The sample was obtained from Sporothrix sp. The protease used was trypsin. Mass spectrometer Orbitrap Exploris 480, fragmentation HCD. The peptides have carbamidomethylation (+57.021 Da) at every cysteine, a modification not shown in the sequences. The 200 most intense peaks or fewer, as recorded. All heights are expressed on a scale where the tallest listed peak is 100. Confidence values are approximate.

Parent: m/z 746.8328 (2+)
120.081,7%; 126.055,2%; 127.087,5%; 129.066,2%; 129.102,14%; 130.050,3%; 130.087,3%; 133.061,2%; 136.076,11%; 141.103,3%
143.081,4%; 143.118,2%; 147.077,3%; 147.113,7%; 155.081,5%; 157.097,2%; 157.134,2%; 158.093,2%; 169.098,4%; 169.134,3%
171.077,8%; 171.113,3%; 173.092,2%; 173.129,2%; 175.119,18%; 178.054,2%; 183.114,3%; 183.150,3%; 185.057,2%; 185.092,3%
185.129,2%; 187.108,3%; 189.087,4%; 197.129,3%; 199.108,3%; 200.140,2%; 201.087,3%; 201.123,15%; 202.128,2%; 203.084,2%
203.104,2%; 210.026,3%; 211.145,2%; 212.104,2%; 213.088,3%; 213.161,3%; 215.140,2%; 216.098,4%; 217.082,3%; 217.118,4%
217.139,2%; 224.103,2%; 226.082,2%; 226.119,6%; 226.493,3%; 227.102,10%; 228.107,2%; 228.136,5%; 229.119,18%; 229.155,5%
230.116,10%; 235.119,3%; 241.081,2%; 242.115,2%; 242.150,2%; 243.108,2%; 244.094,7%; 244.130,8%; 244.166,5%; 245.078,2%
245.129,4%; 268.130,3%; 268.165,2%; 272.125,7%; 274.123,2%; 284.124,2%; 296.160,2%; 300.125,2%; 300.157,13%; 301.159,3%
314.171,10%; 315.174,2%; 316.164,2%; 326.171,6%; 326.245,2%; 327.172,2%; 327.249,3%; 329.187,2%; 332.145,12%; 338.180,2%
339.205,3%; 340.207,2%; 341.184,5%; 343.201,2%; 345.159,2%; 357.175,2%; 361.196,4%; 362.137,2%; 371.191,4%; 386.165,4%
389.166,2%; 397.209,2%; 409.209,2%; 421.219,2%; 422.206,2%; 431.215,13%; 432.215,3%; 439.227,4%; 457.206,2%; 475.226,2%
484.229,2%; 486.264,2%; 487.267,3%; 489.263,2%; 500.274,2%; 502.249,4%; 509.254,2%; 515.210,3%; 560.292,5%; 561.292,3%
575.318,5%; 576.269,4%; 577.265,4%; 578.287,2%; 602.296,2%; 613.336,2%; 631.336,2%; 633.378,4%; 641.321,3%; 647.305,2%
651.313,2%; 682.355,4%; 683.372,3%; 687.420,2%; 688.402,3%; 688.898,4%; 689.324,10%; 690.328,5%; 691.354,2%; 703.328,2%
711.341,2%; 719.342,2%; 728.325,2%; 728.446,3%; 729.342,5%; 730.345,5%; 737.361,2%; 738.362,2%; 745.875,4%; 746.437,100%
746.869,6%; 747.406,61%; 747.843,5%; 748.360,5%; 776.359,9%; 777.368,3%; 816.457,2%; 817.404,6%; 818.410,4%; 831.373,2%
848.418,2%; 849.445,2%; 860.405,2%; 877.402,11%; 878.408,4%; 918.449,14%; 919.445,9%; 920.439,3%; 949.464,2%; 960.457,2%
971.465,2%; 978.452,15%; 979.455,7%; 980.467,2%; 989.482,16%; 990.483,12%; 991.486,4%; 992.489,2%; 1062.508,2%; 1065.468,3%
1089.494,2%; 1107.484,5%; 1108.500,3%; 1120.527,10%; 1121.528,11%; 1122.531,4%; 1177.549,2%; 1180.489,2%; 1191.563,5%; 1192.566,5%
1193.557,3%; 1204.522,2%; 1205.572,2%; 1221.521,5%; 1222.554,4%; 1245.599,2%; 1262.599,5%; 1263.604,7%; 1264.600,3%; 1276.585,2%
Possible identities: {"(carb)-DINETTSSYTYR": "80%", "something else": "20%"}
Identified fragments:
y1	175.119
y8	978.452
internal ETT	332.145
imm Y	136.076
y7	877.402
y5	689.324
y6	776.359
a2	244.130
b2	272.125
y8 isotope	979.455
y9	1107.484
y5 isotope	690.328
y10	1221.521
y7 isotope	878.408
b3	386.165
y3	439.227
y6 isotope	777.368
b4	515.210
y3-H2O	421.219
y10-NH3	1204.522
y1-NH3	158.093
y4	602.296
y9-H2O	1089.494
y2	338.180
y8 2nd isotope	980.467
internal INE	357.175
y3-NH3	422.206